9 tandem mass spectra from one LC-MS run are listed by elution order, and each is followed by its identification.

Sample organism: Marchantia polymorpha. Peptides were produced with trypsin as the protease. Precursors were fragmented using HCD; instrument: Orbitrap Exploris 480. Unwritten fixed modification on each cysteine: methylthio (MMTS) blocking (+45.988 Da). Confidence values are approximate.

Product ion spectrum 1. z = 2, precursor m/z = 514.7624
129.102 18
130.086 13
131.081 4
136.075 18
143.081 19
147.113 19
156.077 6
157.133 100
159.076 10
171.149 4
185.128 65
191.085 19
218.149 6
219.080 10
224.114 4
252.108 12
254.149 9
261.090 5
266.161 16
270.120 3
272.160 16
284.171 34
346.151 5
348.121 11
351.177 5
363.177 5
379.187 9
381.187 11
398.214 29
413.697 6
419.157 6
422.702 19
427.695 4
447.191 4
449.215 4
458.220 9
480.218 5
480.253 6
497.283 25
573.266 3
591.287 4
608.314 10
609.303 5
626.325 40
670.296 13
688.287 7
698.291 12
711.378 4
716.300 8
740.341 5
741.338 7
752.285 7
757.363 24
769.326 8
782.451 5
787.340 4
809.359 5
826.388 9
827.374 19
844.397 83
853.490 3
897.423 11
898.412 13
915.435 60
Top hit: IASMEVNHK
Probability correct: 0.99
Bonds covered: 8 of 8
Precursor neutral mass: 1027.510 Da
Fragment annotation: 129.102: y1-18 | 130.086: y1-17 | 131.081: internal AS-28 | 147.113: y1 | 157.133: a2 | 159.076: internal AS | 185.128: b2 | 191.085: internal SM-28 | 219.080: internal SM | 224.114: internal NH-28 | 252.108: internal NH | 254.149: b3-18 | 261.090: internal ME | 266.161: y2-18 | 272.160: b3 | 284.171: y2 | 348.121: internal SME | 351.177: internal VNH | 379.187: y6^2+ | 381.187: y3-17 | 398.214: y3 | 413.697: y7-18^2+ | 419.157: internal ASME | 422.702: y7^2+ | 447.191: internal SMEV | 449.215: y8-18^2+ | 458.220: y8^2+ | 480.218: internal EVNH | 480.253: y4-17 | 497.283: y4 | 608.314: y5-18 | 609.303: y5-17 | 626.325: y5 | 740.341: y6-17 | 757.363: y6 | 826.388: y7-18 | 827.374: y7-17 | 844.397: y7 | 897.423: y8-18 | 898.412: y8-17 | 915.435: y8

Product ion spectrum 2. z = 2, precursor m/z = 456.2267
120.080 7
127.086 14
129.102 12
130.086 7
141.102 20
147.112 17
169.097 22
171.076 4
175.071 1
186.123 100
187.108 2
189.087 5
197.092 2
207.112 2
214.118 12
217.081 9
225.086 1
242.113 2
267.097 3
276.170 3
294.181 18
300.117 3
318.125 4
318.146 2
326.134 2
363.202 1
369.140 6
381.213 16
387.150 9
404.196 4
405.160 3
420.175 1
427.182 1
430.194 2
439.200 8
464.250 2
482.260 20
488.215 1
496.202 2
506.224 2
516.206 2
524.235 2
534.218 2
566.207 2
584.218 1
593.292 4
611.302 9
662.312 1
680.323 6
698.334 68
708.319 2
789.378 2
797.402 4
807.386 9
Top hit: NVSETSFK
Probability correct: 0.99
Bonds covered: 7 of 7
Precursor neutral mass: 910.439 Da
Fragment annotation: 120.080: imm F | 129.102: y1-18 | 130.086: y1-17 | 147.112: y1 | 169.097: internal VS-18 | 171.076: internal TS-18 | 186.123: a2 | 187.108: internal VS | 189.087: internal TS | 197.092: b2-17 | 214.118: b2 | 217.081: internal SE | 276.170: y2-18 | 294.181: y2 | 363.202: y3-18 | 381.213: y3 | 405.160: internal SETS | 430.194: b4 | 464.250: y4-18 | 482.260: y4 | 593.292: y5-18 | 611.302: y5 | 680.323: y6-18 | 698.334: y6 | 797.402: y7

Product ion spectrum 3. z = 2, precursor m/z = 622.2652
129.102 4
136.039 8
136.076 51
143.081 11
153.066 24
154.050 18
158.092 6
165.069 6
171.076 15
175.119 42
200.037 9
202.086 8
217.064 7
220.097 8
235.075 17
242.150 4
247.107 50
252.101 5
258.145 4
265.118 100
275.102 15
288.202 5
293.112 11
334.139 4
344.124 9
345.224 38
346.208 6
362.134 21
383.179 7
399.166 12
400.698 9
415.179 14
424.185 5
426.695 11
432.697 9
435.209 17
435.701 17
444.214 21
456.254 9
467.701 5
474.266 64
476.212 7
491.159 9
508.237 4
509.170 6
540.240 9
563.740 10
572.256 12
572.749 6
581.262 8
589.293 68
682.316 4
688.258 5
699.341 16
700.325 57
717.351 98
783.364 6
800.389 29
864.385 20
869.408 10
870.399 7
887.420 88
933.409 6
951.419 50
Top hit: EYSM[+15.9949]QDEGLR
Probability correct: 0.99
Bonds covered: 8 of 9
Protein's organism: Marchantia polymorpha
Precursor neutral mass: 1242.516 Da
Fragment annotation: 136.076: imm Y | 158.092: y1-17 | 175.119: y1 | 217.064: internal SM[+15.9949]-18 | 235.075: internal SM[+15.9949] | 265.118: a2 | 275.102: b2-18 | 288.202: y2 | 293.112: b2 | 345.224: y3 | 362.134: b3-18 | 400.698: y7-64^2+ | 415.179: internal DEGL | 424.185: y7-17^2+ | 432.697: y7^2+ | 444.214: y8-64^2+ | 456.254: y4-18 | 467.701: y8-17^2+ | 474.266: y4 | 476.212: y8^2+ | 509.170: b4-18 | 589.293: y5 | 699.341: y6-18 | 700.325: y6-17 | 717.351: y6 | 800.389: y7-64 | 864.385: y7 | 887.420: y8-64 | 933.409: y8-18 | 951.419: y8

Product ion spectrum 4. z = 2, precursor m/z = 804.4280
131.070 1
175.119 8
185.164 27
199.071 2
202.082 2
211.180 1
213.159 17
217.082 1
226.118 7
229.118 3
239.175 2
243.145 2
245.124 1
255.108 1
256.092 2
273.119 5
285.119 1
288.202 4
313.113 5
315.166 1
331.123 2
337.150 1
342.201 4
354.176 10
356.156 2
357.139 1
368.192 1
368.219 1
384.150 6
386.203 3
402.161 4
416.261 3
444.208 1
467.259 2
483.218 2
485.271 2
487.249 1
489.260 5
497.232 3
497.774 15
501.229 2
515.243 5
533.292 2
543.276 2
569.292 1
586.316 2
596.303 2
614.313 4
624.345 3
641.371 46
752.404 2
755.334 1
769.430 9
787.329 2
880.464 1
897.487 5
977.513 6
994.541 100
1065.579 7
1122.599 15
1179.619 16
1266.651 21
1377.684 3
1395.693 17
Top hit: LVESGGAPQQPQQIR
Probability correct: 0.99
Bonds covered: 12 of 14
Precursor neutral mass: 1606.841 Da
Fragment annotation: 175.119: y1 | 185.164: a2 | 199.071: internal ES-18 | 202.082: internal SGG | 213.159: b2 | 217.082: internal ES | 226.118: internal PQ | 229.118: internal VE | 273.119: internal SGGA | 288.202: y2 | 331.123: internal ESGG | 342.201: b3 | 354.176: internal PQQ | 416.261: y3 | 467.259: internal PQQI | 489.260: y8-17^2+ | 497.774: y8^2+ | 533.292: y9^2+ | 543.276: b6 | 586.316: a7 | 596.303: b7-18 | 614.313: b7 | 624.345: y5-17 | 641.371: y5 | 752.404: y6-17 | 769.430: y6 | 880.464: y7-17 | 897.487: y7 | 977.513: y8-17 | 994.541: y8 | 1065.579: y9 | 1122.599: y10 | 1179.619: y11 | 1266.651: y12 | 1377.684: y13-18 | 1395.693: y13

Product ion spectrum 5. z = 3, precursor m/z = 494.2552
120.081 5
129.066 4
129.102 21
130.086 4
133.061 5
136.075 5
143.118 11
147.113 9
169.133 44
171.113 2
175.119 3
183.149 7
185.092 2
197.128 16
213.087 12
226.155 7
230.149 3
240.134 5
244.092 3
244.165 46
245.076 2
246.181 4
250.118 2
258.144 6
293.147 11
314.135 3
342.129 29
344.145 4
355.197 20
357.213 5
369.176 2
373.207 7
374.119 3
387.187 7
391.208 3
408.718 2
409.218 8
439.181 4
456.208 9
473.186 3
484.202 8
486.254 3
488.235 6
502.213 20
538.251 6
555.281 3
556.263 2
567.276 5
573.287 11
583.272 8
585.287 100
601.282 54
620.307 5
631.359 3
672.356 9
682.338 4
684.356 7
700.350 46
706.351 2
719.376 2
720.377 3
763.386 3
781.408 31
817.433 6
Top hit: KEEDVVPVPDEPK
Probability correct: 0.99
Bonds covered: 11 of 12
Precursor neutral mass: 1479.744 Da
Fragment annotation: 129.102: y1-18 | 130.086: y1-17 | 147.113: y1 | 169.133: internal VP-28 | 185.092: b3-18^2+ | 197.128: internal VP | 213.087: internal PD | 226.155: y2-18 | 230.149: a2 | 240.134: b2-18 | 244.165: y2 | 245.076: internal ED | 258.144: b2 | 293.147: y5^2+ | 342.129: internal PDE | 344.145: internal EDV | 355.197: y3-18 | 369.176: b3-18 | 373.207: y3 | 374.119: internal EED | 387.187: b3 | 391.208: y7^2+ | 439.181: internal PDEP | 473.186: internal EEDV | 484.202: b4-18 | 488.235: y4 | 502.213: b4 | 538.251: internal PVPDE | 567.276: y5-18 | 573.287: a5 | 583.272: b5-18 | 585.287: y5 | 601.282: b5 | 672.356: a6 | 682.338: b6-18 | 684.356: y6 | 700.350: b6 | 781.408: y7

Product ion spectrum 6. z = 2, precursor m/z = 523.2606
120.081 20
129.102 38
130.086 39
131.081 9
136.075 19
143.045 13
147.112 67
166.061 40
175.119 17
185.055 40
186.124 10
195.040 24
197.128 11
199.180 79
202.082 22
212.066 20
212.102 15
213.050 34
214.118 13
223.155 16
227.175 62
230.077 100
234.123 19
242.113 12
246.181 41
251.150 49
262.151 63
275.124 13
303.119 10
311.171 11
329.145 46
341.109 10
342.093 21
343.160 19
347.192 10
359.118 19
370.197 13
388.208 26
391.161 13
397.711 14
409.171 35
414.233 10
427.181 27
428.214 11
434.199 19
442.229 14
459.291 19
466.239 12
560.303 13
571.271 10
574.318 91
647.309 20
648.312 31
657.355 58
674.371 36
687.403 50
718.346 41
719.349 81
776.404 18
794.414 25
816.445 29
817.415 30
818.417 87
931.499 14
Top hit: DNEIDNVVK
Probability correct: 0.99
Bonds covered: 6 of 8
Protein's organism: Marchantia polymorpha
Precursor neutral mass: 1044.507 Da
Fragment annotation: 129.102: y1-18 | 130.086: y1-17 | 147.112: y1 | 202.082: a2 | 212.066: b2-18 | 213.050: b2-17 | 230.077: b2 | 246.181: y2 | 329.145: internal DNV | 341.109: b3-18 | 342.093: b3-17 | 343.160: internal IDN | 359.118: b3 | 428.214: internal DNVV | 442.229: internal IDNV | 459.291: y4 | 574.318: y5 | 687.403: y6 | 816.445: y7
Further peaks fit a co-eluting peptide: LLVANVGDSR (2+), giving 175.119: y1 | 227.175: b2 | 262.151: y2 | 434.199: y4 | 647.309: y6 | 718.346: y7 | 817.415: y8

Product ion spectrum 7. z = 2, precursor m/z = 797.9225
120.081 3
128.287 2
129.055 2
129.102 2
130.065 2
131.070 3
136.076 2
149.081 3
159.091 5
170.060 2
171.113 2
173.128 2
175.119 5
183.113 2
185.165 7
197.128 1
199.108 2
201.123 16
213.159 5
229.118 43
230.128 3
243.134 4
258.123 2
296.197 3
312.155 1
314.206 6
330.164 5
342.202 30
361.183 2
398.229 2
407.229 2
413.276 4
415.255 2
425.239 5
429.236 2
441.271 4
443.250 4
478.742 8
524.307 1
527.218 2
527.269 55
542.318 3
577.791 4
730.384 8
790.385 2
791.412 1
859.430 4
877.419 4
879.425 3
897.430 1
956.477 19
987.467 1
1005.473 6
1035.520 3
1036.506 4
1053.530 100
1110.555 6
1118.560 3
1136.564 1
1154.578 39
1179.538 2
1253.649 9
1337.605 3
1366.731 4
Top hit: VELVTPPEGAQIGER
Probability correct: 0.99
Bonds covered: 9 of 14
Precursor neutral mass: 1593.830 Da
Fragment annotation: 171.113: internal IG | 175.119: y1 | 185.165: internal LV-28 | 199.108: internal TP | 201.123: a2 | 213.159: internal LV | 229.118: b2 | 243.134: internal EL | 314.206: a3 | 342.202: b3 | 361.183: y3 | 413.276: a4 | 441.271: b4 | 443.250: internal ELVT | 478.742: y9^2+ | 524.307: b5-18 | 527.269: y10^2+ | 542.318: b5 | 577.791: y11^2+ | 730.384: y7 | 859.430: y8 | 956.477: y9 | 1035.520: y10-18 | 1036.506: y10-17 | 1053.530: y10 | 1136.564: y11-18 | 1154.578: y11 | 1253.649: y12 | 1366.731: y13

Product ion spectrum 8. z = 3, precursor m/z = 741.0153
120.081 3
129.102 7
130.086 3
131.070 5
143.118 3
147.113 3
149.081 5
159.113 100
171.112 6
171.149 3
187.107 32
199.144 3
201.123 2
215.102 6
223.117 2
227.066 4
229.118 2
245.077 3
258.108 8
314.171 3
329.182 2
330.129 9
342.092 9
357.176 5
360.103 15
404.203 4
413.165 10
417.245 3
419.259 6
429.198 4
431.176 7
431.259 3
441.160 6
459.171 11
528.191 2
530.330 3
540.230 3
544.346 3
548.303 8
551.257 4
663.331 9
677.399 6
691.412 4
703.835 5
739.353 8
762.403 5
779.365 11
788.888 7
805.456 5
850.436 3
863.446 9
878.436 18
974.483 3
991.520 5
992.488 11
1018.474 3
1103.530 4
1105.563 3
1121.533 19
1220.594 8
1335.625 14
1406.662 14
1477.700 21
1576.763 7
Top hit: SVEDDVVAADVEETVDEGSKK
Probability correct: 0.99
Bonds covered: 15 of 20
Protein's organism: Marchantia polymorpha
Precursor neutral mass: 2220.024 Da
Fragment annotation: 129.102: y1-18 | 130.086: y1-17 | 143.118: internal VA-28 | 147.113: y1 | 159.113: a2 | 171.112: internal VA | 171.149: internal VV-28 | 187.107: b2 | 199.144: internal VV | 201.123: internal TV | 215.102: internal DV | 227.066: internal ED-18 | 229.118: internal VE | 245.077: internal ED | 258.108: internal AAD | 314.171: internal DVV | 330.129: internal DDV | 342.092: internal EDD-18 | 357.176: internal VAAD | 360.103: internal EDD | 413.165: b4-18 | 419.259: y4 | 429.198: internal DDVV | 431.176: b4 | 459.171: internal VEDD | 528.191: b5-18 | 548.303: y5 | 663.331: y6 | 703.835: y13^2+ | 739.353: y14^2+ | 762.403: y7 | 788.888: y15^2+ | 863.446: y8 | 974.483: y9-18 | 992.488: y9 | 1103.530: y10-18 | 1121.533: y10 | 1220.594: y11 | 1335.625: y12 | 1406.662: y13 | 1477.700: y14 | 1576.763: y15

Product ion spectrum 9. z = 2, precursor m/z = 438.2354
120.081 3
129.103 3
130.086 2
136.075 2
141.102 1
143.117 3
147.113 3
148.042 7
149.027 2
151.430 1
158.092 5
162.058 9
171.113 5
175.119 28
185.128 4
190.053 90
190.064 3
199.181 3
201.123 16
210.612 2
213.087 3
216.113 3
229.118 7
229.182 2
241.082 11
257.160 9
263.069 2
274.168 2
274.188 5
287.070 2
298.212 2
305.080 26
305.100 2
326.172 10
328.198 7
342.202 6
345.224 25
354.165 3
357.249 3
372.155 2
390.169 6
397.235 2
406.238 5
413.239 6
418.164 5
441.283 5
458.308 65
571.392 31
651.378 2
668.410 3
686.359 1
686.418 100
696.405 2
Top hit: [+42.0106]-M[+15.9949]DILAVR
Probability correct: 0.99
Bonds covered: 6 of 6
Precursor neutral mass: 874.456 Da
Fragment annotation: 143.117: internal AV-28 | 158.092: y1-17 | 162.058: a1 | 171.113: internal AV | 175.119: y1 | 185.128: internal LA | 190.053: b1 | 201.123: internal DI-28 | 229.118: internal DI | 241.082: b2-64 | 257.160: y2-17 | 274.188: y2 | 287.070: b2-18 | 298.212: internal ILA | 305.080: b2 | 328.198: y3-17 | 342.202: internal DIL | 345.224: y3 | 354.165: b3-64 | 390.169: a3 | 406.238: precursor-64^2+ | 413.239: internal DILA | 418.164: b3 | 441.283: y4-17 | 458.308: y4 | 571.392: y5 | 668.410: y6-18 | 686.418: y6